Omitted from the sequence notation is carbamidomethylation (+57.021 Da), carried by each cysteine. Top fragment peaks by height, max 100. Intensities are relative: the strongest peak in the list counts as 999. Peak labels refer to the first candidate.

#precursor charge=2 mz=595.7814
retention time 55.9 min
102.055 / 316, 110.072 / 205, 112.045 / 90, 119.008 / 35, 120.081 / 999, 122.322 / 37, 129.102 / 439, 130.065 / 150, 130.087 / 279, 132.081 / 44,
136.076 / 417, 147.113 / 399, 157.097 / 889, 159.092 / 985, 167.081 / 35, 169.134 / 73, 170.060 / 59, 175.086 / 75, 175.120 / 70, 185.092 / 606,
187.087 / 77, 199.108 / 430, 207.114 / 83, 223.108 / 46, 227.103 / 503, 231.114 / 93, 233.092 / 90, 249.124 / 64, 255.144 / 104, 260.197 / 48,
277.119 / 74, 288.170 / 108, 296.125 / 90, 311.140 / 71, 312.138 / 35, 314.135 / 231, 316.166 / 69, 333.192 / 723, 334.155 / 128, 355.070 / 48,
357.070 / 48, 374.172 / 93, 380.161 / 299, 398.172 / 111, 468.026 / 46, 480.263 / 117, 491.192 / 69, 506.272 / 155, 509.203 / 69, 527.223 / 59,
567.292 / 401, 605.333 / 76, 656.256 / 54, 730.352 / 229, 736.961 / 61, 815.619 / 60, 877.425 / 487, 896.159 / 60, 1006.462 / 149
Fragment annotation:
120.081	immonium F
159.092	immonium W
157.097	a2
333.192	y2
185.092	b2
227.103	internal PE
877.425	y6
129.102	y1-H2O
199.108	internal PE-CO
136.076	immonium Y
567.292	y4
147.113	y1
102.055	immonium E
380.161	internal FYS-H2O
130.087	y1-NH3
314.135	b3
730.352	y5
1006.462	y7
334.155	internal FW
480.263	y3
398.172	internal FYS
374.172	internal PEF
296.125	b3-H2O
277.119	internal EF
311.140	internal FY
316.166	y2-NH3
249.124	internal EF-CO
167.081	b2-H2O
Plausible peptides:
1) SPEFYSFWK (confidence 99%)
Mods: none
Monoisotopic mass: 1189.5444 Da
Cleavages seen: 7 of 8
Neutral mass: 1189.548 Da
Stretches of unproven order: S1-P2

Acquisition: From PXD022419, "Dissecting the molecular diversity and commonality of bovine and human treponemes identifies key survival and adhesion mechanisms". Experimental condition: organism: Treponema pedis; material: cell pellet. Enzyme: trypsin. Analysis was carried out on Q Exactive.